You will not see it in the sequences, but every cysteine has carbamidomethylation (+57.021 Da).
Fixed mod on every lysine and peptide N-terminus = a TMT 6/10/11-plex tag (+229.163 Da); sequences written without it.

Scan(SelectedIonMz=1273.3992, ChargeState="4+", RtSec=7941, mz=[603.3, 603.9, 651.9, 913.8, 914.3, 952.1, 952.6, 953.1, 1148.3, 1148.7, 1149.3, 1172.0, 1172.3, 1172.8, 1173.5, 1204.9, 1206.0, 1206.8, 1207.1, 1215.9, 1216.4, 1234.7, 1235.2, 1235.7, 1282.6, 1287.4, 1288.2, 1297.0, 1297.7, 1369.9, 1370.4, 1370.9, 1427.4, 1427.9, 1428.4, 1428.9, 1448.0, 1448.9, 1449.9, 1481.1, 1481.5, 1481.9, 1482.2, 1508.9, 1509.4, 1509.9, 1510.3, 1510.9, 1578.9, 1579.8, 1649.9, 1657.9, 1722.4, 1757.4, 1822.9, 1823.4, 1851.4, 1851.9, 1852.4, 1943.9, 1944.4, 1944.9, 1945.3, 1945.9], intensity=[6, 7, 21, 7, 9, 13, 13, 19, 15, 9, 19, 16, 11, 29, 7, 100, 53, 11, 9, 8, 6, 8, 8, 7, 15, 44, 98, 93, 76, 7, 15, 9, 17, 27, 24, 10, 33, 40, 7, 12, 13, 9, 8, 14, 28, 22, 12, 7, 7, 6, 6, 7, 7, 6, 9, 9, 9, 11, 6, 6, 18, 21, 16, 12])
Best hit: ITIFEKENFIGRQWEICDDYPSLQAMGWPNNEVGSMK
Certainty: probable, 90%
Error: +5.7 ppm; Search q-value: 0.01; From protein: Beta-crystallin A3 (CRYBA1, P11843); Precursor neutral mass: 5089.568 Da; Stretches of unproven order: I1-E15, I16-C17, P21-Q24, M26-G27, P29-V33, G34-K37
Peak identities: y9 1204.9, y12 1578.9, y13 1649.9, y20 2+ 1234.7, y22 2+ 1370.9, b18 2+ 1369.9, b18 3+ 913.8, b19 2+ 1427.4, b19 3+ 952.1, b20 2+ 1508.9, b24 3+ 1148.3, b25 2+ 1757.4, b25 3+ 1172.0, b27 2+ 1851.4, b28 2+ 1944.4, b33 3+ 1481.1, b6-H2O 1172.8, b32 3+ or y11 1448.0, y9 iso1 1206.0, y12 iso1 1579.8

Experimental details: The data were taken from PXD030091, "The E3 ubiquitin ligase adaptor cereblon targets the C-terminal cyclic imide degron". Species listed for the study: Homo sapiens and Bos taurus. Experimental condition: material: eye lens; extract: tryptic peptides, high-pH reversed-phase fraction; fraction: 4. Enzyme: trypsin. For these measurements the instrument was Orbitrap Fusion Lumos and fragmentation was done by CID. Fragment m/z values are accurate only to about 0.5.